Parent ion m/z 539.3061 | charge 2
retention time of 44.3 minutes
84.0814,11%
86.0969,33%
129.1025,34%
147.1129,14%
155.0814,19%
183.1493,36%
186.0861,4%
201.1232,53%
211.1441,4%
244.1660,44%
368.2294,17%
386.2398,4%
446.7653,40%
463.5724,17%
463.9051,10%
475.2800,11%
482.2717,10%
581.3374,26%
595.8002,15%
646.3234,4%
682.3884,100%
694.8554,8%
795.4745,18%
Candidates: {"AGGPITVTHPK": 0.75, "AGGPLTVTHPK": 0.25}
Observed mass: 1076.598 Da
Ion assignments for the first candidate: 147.1129 y1 | 244.1660 y2 | 482.2717 y4 | 581.3374 y5 | 682.3884 y6 | 795.4745 y7 | 446.7653 y8++ | 475.2800 y9++ | 186.0861 b3 | 129.1025 y1-H2O | 155.0814 internal GP | 183.1493 internal PI-CO | 201.1232 internal TV | 211.1441 internal PI | 84.0814 imm. K-NH3 | 86.0969 imm. L/I

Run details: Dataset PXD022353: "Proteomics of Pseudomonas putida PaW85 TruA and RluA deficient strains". The sample was taken from Pseudomonas putida KT2440. Experimental condition: strain: PaW85 (KT2440 isogenic); material: whole cells; genotype: wild type; medium: M9 glucose + casamino acids; time: mid-log phase. The sample was digested using trypsin. The data come from LTQ Orbitrap XL.